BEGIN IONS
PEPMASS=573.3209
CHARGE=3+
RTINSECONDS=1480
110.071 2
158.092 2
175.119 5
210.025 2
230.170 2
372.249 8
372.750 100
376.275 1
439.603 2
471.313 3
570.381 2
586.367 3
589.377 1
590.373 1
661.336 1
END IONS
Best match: [+229.1629]-EASVQSAPQGGTK[+229.1629]
How sure: about even, 60%
Next best: other (about even, 40%)
Ions assigned: 230.170 cleaved tag, 376.275 y1+

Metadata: The specimen is from Mus musculus. Experimental condition: strain: C57BL/6N; sex: male and female mixed in TMT set. Enzyme: trypsin. Fragmentation by HCD; spectra measured on Orbitrap Exploris 240.